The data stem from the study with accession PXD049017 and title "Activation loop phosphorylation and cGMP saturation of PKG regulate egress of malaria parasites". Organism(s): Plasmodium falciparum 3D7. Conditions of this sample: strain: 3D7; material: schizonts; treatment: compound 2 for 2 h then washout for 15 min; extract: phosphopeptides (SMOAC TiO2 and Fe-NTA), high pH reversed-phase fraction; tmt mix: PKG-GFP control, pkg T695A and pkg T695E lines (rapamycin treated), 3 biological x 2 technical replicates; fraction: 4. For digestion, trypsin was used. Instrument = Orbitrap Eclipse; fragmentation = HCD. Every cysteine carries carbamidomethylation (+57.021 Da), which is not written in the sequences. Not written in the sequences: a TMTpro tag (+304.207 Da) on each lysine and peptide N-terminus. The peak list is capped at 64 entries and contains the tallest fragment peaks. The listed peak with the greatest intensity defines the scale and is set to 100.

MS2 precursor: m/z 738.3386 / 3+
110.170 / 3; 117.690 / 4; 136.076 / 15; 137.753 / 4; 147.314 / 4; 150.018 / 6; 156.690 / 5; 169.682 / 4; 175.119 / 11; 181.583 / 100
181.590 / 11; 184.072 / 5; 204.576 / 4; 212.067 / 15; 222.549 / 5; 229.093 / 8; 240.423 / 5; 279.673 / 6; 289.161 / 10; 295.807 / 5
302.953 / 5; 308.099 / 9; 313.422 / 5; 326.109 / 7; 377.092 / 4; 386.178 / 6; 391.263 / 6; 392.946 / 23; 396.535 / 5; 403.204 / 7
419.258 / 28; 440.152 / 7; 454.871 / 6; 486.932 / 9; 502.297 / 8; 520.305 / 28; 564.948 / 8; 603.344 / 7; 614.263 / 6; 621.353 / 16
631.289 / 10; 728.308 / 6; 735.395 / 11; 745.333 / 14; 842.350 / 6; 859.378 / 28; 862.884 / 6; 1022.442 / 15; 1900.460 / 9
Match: NTTNNNNNYNNNNNNR
Certainty: 99%
Also possible: none close
Monoisotopic mass: 2211.9926 Da; Mass error: +0.6 ppm; Share of listed intensity explained: 46%; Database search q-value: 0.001; Species: Plasmodium falciparum
Annotated peaks:
136.076 → immonium Y
175.119 → y1+
229.093 → NN internal
289.161 → y2+
386.178 → y3-NH3+
391.263 → a1+
403.204 → y3+
419.258 → b1+
502.297 → b2-H2O+
520.305 → b2+
603.344 → b3-H2O+
614.263 → y5-NH3+
621.353 → b3+
631.289 → y5+
728.308 → y6-NH3+
735.395 → b4+
745.333 → y6+
842.350 → y7-NH3+
859.378 → y7+
1022.442 → y8+